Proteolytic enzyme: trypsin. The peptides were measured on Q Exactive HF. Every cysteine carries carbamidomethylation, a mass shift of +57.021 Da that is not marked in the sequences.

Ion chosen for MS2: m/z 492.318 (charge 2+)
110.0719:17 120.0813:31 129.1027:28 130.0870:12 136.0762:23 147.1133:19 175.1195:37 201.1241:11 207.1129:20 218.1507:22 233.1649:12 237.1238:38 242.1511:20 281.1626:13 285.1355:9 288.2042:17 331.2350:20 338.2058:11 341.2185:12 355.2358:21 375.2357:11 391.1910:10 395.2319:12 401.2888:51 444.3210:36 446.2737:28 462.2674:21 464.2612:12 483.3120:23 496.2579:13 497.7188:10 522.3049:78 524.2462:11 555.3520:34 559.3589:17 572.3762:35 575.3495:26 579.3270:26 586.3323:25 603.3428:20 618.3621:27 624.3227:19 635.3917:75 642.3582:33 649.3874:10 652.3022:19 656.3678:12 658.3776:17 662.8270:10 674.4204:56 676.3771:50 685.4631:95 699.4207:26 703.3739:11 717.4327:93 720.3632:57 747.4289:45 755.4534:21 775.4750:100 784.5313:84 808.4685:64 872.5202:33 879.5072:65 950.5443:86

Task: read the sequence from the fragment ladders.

Precursor m/z = 492.318, charge = 2+, neutral mass = 982.621 Da.

y-ion ladder, read starting at the C-terminus, from H2O plus a proton (19.018):
y1 147.1133: +128.0955 = K
y2 218.1507: +71.0374 = A
y3 331.2350: +113.0843 = L/I
y4 444.3210: +113.0860 = L/I
y5 572.3762: +128.0552 = Q
y6 685.4631: +113.0869 = L/I
y7 784.5313: +99.0682 = V
Spacing between the final y ion and MH+: 199.10 = possibly A + Q (order not shown)

Sequence with mass gaps: (199.10 Da)VLQLLAK. Leu and Ile weigh the same, so both are written L.

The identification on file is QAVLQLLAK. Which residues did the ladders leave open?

The gap of 199.10 is QA, calculated 199.096.
Total: 982.618 Da calculated, 982.621 Da from the precursor.

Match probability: 99%
Peak assignments: 129.1027 y1-H2O | 130.0870 y1-NH3 | 147.1133 y1 | 201.1241 y2-NH3 | 218.1507 y2 | 281.1626 b3-H2O | 331.2350 y3 | 341.2185 int(VLQ) | 355.2358 int(LQL) | 395.2319 b4-NH3 | 444.3210 y4 | 483.3120 prec-H2O++ | 522.3049 b5-H2O | 555.3520 y5-NH3 | 572.3762 y5 | 635.3917 b6-H2O | 685.4631 y6 | 784.5313 y7